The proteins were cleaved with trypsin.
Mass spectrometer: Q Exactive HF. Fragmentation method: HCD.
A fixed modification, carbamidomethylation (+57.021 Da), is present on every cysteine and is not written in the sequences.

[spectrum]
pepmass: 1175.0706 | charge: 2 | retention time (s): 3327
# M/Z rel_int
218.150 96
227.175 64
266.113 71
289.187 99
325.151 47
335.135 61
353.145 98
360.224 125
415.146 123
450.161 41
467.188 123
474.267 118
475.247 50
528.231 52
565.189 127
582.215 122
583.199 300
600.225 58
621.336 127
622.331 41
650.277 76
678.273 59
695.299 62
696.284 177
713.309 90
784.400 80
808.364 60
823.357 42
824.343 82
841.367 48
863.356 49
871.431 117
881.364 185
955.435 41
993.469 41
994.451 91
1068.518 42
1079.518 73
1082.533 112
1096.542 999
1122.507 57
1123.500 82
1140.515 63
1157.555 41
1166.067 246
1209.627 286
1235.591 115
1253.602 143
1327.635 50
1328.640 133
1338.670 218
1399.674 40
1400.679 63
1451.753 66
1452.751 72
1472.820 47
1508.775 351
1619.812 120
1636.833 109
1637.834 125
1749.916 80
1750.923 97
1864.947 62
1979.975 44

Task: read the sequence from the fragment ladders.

Neutral mass 2348.127 Da (precursor m/z 1175.0706, 2+).

y series | from C-terminus | start H2O + H+ (19.018):
y2 218.150: +199.132 = possibly A + K (order not shown)
y3 289.187: +71.037 = A
y4 360.224: +71.037 = A
y5 474.267: +114.043 = N
y6 621.336: +147.069 = F
y7 784.400: +163.064 = Y
y8 871.431: +87.031 = S
y10 1096.542: +225.111 = possibly P + Q (order not shown)
y11 1209.627: +113.085 = L/I
y12 1338.670: +129.043 = E
y13 1451.753: +113.083 = L/I
y14 1508.775: +57.022 = G
y15 1636.833: +128.058 = Q
y16 1749.916: +113.083 = L/I
y17 1864.947: +115.031 = D
y18 1979.975: +115.028 = maybe D
MH+ exceeds the last y ion by 369.16, corresponding to a gap of unknown composition

b series, reading in from the N-terminus, initial value a proton (1.007):
b 600.225: +599.218 = a gap of unknown composition
b 713.309: +113.084 = L/I
b 841.367: +128.058 = Q
b 1140.515: +299.148 = possibly L/I + W (order not shown)
b 1253.602: +113.087 = L/I

Partial sequence: [369.16 Da][115.028 Da]DLQGLEL[225.111 Da]SYFNAA[199.132 Da]. L stands for leucine or isoleucine, which have the same mass.

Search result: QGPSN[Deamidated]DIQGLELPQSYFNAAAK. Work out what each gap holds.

369.16 Da is QGPS, whose residues add up to 369.165.
115.028 Da is N[Deamidated], whose residues add up to 115.027.
225.111 Da is PQ, whose residues add up to 225.111.
199.132 Da is AK, whose residues add up to 199.132.
Calculated mass 2348.128 Da; observed 2348.127 Da.

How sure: 95%
Assigned peaks: 218.150 y2, 266.113 b3-NH3, 289.187 y3, 353.145 b4-NH3, 360.224 y4, 415.146 internal PSN[Deamidated]D, 467.188 b5-H2O, 474.267 y5, 528.231 internal PSN[Deamidated]DI, 582.215 b6-H2O, 583.199 b6-NH3, 600.225 b6, 621.336 y6, 695.299 b7-H2O, 696.284 b7-NH3, 713.309 b7, 784.400 y7, 823.357 b8-H2O, 824.343 b8-NH3, 841.367 b8, 871.431 y8, 881.364 b9-NH3, 993.469 b10-H2O, 994.451 b10-NH3, 1079.518 y10-NH3, 1082.533 y20²⁺, 1096.542 y10, 1122.507 b11-H2O, 1123.500 b11-NH3, 1140.515 b11, 1166.067 prec-H2O²⁺, 1209.627 y11, 1235.591 b12-H2O, 1253.602 b12, 1338.670 y12, 1451.753 y13, 1452.751 y13 isotope, 1508.775 y14, 1619.812 y15-NH3, 1636.833 y15, 1637.834 y15 isotope, 1749.916 y16, 1750.923 y16 isotope, 1864.947 y17, 1979.975 y18